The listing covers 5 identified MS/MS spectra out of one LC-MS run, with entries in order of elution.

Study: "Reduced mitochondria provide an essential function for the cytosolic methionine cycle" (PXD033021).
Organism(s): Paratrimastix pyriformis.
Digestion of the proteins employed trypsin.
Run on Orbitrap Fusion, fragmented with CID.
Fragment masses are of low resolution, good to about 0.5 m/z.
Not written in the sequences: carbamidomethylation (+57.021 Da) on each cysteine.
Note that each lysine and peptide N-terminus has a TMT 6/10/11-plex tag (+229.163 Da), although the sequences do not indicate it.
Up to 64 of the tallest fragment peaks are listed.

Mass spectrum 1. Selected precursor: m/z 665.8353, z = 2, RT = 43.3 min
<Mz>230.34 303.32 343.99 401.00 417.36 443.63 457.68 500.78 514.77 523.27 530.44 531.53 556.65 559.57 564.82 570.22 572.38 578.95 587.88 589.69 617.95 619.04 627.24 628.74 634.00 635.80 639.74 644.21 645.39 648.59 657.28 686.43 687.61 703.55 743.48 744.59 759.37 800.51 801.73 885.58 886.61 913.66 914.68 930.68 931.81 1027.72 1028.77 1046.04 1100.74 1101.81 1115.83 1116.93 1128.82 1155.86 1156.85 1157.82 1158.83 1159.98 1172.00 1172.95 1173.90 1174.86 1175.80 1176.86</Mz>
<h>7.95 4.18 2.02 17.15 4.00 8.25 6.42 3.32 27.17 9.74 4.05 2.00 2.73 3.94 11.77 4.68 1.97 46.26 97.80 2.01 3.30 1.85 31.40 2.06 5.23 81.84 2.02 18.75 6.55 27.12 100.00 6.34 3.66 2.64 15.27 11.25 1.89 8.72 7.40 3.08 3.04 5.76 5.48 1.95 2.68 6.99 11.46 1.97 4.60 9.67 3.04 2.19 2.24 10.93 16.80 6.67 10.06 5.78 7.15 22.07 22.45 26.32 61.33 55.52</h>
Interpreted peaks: y2 (303.32), b8 (1028.77), b9 (1156.85), a9 (1128.82), precursor-H2O^2+ (657.28), b9 iso1 (1157.82)
Peptide: AVGDM(+15.99)PPDQR - 0.85; or AVGDMPP(+15.99)DQR - 0.10
Too few site-determining ions to place the modification firmly.
Error: +0.8 ppm
From protein: Uncharacterized protein (PAPYR_8664, A0ABQ8UA89)

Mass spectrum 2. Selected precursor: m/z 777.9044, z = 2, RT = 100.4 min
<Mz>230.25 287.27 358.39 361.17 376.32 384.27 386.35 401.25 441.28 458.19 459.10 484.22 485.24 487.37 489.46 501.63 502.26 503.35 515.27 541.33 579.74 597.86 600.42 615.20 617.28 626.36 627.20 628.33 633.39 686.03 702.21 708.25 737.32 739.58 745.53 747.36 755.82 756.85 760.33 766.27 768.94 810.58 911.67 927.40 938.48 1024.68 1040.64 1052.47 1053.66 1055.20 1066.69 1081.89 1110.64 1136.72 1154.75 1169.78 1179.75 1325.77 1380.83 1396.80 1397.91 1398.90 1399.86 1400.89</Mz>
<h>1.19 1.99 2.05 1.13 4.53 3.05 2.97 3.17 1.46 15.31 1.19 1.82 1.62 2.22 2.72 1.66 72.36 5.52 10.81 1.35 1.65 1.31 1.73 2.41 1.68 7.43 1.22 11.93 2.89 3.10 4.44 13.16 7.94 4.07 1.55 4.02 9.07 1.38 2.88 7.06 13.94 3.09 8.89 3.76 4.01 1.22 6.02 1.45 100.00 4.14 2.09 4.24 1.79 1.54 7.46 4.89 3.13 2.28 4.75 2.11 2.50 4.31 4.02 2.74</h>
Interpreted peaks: y3 (401.25), y4 (502.26), y7 (927.40), y8 (1040.64), y9 (1169.78), b2 (386.35), b3 (515.27), b4 (628.33), b6 (938.48), b7 (1053.66), b8 (1154.75), b10 (1380.83), y3-NH3 (384.27), a2 (358.39), a3 (487.37), precursor-H2O^2+ (768.94), y4 iso1 (503.35)
Peptide: GVEIFYDTPER - 0.99
Error: +0.9 ppm
From protein: AMP-activated protein kinase glycogen-binding domain-containing protein (PAPYR_6562, A0ABQ8UGH8)

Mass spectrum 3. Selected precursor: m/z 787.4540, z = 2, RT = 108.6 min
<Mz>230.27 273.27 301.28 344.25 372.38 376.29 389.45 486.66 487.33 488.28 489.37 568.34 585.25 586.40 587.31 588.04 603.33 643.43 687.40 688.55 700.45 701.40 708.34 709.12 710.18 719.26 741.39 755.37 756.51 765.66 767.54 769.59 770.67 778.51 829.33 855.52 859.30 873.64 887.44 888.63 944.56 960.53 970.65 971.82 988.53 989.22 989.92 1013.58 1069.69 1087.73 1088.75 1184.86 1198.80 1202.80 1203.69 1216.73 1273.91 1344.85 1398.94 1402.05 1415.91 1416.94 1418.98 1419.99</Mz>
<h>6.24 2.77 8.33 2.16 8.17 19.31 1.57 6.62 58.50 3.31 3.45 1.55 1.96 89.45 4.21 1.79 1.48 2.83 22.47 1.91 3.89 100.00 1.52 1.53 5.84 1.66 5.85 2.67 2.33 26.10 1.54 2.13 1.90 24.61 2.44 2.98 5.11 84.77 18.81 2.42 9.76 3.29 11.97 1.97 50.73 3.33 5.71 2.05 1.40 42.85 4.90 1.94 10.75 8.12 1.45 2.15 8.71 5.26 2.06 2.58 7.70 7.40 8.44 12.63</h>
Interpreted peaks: y1 (376.29), y2 (489.37), y4 (687.40), y5 (873.64), y7 (1087.73), y8 (1202.80), y9 (1273.91), b1 (301.28), b2 (372.38), b3 (487.33), b5 (701.40), b6 (887.44), b9 (1198.80), y5-H2O (855.52), y7-H2O (1069.69), a1 (273.27), a2 (344.25), a7 (960.53), b4 or y3 (586.40), y6-H2O or b7-H2O (970.65), y6 or b7 (988.53), precursor-H2O^2+ (778.51), b3 iso1 (488.28), y4 iso1 (688.55), b6 iso1 (888.63), y7 iso1 (1088.75), y8 iso1 (1203.69)
Peptide: AADVDWTPLK - 0.99
Error: +1.1 ppm
From protein: Cytosolic iron-sulfur protein assembly protein CIAO1 homolog (PAPYR_1294, A0ABQ8USK4)

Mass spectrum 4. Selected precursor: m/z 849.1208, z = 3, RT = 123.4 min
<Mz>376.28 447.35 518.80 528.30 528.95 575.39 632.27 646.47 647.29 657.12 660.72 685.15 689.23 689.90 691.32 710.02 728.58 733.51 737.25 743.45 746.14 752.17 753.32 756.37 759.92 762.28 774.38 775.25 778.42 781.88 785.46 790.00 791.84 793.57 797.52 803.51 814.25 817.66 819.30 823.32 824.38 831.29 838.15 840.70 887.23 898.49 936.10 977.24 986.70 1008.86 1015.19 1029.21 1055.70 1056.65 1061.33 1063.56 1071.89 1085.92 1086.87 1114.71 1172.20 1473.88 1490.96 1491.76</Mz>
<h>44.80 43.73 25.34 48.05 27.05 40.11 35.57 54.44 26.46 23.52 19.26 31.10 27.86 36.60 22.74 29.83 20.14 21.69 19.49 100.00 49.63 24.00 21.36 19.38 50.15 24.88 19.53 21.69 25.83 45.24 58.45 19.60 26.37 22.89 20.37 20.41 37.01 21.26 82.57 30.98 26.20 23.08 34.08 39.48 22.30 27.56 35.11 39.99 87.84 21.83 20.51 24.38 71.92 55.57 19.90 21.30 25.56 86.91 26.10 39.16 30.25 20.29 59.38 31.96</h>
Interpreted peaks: y1 (376.28), y2 (447.35), y3 (575.39), y4 (646.47), y5 (774.38), y8 (1055.70), y15^2+ (838.15), b10^2+ (632.27), b11^2+ (660.72), b12^2+ (689.23), b13^2+ (746.14), b20^2+ (1085.92), y18-H2O^2+ (1015.19), y19-H2O^2+ (1063.56), b14-H2O^2+ (785.46), b18-H2O^2+ (977.24), y4 iso1 (647.29), y8 iso1 (1056.65)
Peptide: DGPWGEYTGAGGLPLAQAQAK - 0.90
Error: +1.1 ppm
From protein: PH domain-containing protein (PAPYR_9573, A0ABQ8UC73)

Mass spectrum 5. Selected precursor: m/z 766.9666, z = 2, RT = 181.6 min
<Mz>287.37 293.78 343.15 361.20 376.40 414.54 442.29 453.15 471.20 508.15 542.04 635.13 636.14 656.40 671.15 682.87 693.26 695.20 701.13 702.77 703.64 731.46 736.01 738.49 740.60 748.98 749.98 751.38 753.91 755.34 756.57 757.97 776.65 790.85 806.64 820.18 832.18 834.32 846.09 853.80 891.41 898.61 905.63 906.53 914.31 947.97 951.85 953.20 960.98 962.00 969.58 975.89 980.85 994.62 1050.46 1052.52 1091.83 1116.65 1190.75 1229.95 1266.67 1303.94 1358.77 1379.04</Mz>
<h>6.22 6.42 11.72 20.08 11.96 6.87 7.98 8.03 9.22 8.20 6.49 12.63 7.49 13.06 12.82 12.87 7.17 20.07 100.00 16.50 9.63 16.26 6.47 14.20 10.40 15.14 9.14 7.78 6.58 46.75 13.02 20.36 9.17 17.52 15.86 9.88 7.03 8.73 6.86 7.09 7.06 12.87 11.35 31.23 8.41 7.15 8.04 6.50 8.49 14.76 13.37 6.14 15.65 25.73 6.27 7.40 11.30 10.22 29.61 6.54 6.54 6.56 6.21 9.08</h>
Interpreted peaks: y5 (635.13), y10 (1190.75), b1 (343.15), b2 (442.29), b4 (656.40), b6 (898.61), b7 (969.58), b8 (1116.65), b9 (1229.95), b10 (1358.77), b5-H2O (751.38), precursor-H2O^2+ (757.97)
Peptide: LVTLLEAFIER - 0.99
Error: +0.6 ppm
From protein: Serine/threonine-protein kinase prpf4B (PAPYR_5078, A0ABQ8UIG8)